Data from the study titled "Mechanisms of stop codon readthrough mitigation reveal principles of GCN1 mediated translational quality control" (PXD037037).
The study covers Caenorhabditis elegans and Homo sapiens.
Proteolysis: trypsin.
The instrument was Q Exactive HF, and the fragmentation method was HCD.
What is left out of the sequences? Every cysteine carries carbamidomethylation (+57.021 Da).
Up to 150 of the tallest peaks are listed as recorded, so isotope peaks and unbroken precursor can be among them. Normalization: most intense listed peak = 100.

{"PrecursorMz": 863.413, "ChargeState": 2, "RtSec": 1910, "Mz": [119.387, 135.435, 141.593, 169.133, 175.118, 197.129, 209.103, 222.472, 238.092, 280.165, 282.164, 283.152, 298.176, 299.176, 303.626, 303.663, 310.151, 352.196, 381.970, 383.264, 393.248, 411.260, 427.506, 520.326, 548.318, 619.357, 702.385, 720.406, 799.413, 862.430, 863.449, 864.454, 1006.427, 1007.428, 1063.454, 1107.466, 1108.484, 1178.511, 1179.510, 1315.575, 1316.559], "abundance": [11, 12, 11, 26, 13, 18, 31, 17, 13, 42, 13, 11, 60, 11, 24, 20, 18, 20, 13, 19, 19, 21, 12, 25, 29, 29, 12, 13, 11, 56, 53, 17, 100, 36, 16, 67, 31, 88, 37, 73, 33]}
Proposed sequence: PVTIHATPEGTSEACR
Match confidence: fairly high, 90%
Other candidates: none found
Mods: only the fixed ones
Theoretical neutral mass: 1724.8152 Da
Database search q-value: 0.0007
Protein: Insulin-like growth factor 2 mRNA-binding protein 2 (IGF2BP2, Q9Y6M1)
Protein positions: 241-256
Taxon: Homo sapiens
Order not fixed by the main ion series: P1-V2, P8-C15
Assignments: a2 at 169.13, y1 at 175.12, b2 at 197.13, internal-HA at 209.10, b3-H2O at 280.17, b3 at 298.18, b3 iso1 at 299.18, internal-HAT at 310.15, internal-TIH at 352.20, a4 at 383.26, b4-H2O at 393.25, b4 at 411.26, a5 at 520.33, b5 at 548.32, b6 at 619.36, b7-H2O at 702.39, b7 at 720.41, y9 at 1006.43, y9 iso1 at 1007.43, y10 at 1107.47, y11 at 1178.51, y11 iso1 at 1179.51, y12 at 1315.58